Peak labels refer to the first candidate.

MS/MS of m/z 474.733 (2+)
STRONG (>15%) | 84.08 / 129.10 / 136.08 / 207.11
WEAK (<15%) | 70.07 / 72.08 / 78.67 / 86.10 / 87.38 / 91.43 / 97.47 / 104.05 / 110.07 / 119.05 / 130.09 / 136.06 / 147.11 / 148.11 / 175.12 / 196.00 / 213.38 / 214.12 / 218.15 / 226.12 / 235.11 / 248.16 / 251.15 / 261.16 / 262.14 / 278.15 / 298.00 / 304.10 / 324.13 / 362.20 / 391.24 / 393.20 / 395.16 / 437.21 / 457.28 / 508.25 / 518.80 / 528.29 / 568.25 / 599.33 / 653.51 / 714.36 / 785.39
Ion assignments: y1 +K = 147.11, y2 +M = 278.15, y3 +L = 391.24, y4 +H = 528.29, y5 +A = 599.33, y6 +D = 714.36, y7 +A = 785.39, y7²⁺ = 393.20, b2 +YA = 235.11, y1-H2O = 129.10, y1-NH3 = 130.09, a2 = 207.11, internal HL = 251.15, internal DAH = 324.13, internal ADAH = 395.16, internal DAHL = 437.21, Imm-K-NH3 = 84.08, Imm-L/I = 86.10, Imm-M = 104.05, Imm-H = 110.07, Imm-Y = 136.08, y1 isotope = 148.11
What it could be: {"YADAHLMK": "99%"}
Modified residues: none
Calculated mass: 947.4535 Da
Matched intensity: 81%
Bonds covered: 7 of 7
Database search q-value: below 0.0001
Residues the ladder does not order: none

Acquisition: This sample is of Maribacter sp. MAR_2009_72 origin. The study asks how particle-associated Maribacter strains degrade laminarin without a canonical polysaccharide utilization locus. Maribacter sp. MAR_2009_72 was grown on limiting casamino acids alone or with added laminarin, glucose or galactose, in triplicate cultures, and whole-cell proteomes were compared. Sample details: strain: MAR_2009_72 (DSM 29384); material: cells; medium: HaHa_100V with 0.3 g/L casamino acids; treatment: galactose; dose: 2 g/L; time: harvest at OD600 0.25. The protein sample was treated with trypsin for digestion. Instrument = Q Exactive HF; fragmentation = HCD.